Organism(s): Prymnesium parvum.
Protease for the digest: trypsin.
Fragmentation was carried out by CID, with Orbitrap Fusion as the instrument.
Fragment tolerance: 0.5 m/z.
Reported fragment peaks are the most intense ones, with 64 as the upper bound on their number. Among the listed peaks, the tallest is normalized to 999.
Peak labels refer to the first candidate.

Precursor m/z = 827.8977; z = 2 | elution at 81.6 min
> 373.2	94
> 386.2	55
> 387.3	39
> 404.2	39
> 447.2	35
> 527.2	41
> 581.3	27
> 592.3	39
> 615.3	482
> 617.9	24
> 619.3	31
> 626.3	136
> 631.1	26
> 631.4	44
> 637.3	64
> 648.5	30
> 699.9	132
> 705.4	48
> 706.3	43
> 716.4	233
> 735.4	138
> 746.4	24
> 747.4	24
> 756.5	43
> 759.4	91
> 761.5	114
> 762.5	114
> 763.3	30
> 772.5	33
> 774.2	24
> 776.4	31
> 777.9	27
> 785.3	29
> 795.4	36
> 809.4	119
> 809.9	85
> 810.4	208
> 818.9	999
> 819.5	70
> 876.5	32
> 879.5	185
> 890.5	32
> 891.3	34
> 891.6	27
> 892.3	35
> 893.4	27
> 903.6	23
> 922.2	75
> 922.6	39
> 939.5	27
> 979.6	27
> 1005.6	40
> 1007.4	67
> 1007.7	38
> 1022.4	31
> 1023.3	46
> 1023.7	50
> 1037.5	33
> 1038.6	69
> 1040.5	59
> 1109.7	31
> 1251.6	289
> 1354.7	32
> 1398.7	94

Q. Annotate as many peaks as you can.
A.
m/z 447.2: y4
m/z 615.3: y6
m/z 716.4: y7
m/z 879.5: y8
m/z 1251.6: y11
m/z 626.3: y11++
m/z 1398.7: y12
m/z 699.9: y12++
m/z 404.2: b3
m/z 776.4: b6
m/z 939.5: b7
m/z 1040.5: b8
m/z 386.2: b3-H2O
m/z 759.4: b6-NH3
m/z 1022.4: b8-H2O
m/z 818.9: p-H2O++

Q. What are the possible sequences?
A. QQFPFQYTPATNGR - almost certain, 99%

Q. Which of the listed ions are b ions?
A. b3, b6, b7 and b8.

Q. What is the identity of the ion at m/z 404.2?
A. The signal at m/z 404.2 corresponds to b3, namely the first 3 residues (QQF), charge 1+.

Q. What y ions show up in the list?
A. y4, y6, y7, y8, y11 and y12.

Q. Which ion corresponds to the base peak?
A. For m/z 818.9, the assignment is p-H2O++: the whole peptide after loss of water.